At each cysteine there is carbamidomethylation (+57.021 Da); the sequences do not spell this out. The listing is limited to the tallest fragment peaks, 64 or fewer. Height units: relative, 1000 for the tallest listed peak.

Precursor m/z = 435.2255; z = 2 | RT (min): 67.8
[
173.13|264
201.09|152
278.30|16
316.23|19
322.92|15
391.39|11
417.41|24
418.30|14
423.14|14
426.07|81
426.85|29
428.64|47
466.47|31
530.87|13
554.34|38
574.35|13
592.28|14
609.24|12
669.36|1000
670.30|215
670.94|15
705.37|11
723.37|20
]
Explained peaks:
m/z 554.34: y4
m/z 669.36: y5
m/z 201.09: b2
m/z 592.28: b5
m/z 723.37: b6
m/z 574.35: b5-H2O
m/z 705.37: b6-H2O
m/z 173.13: a2
m/z 426.07: prec-H2O++
m/z 670.30: y5 isotope
Hits:
#1 SIDYLMK (secure)
Modified residues: none
Elemental formula: C39H64N8O12S
Explained intensity: 87%
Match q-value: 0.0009
Neutral mass: 868.436 Da
Stretches of unproven order: S1-I2, Y4-L5

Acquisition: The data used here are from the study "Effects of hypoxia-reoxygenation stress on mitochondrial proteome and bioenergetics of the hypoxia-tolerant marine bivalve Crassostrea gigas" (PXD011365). Derived from Magallana gigas. Conditions of this sample: material: gill mitochondria; extract: phosphoprotein-enriched mitochondrial proteins. Peptides were produced with trypsin as the protease. Method used for fragmentation: CID. Low-resolution MS/MS; allow 0.5 m/z on fragment masses.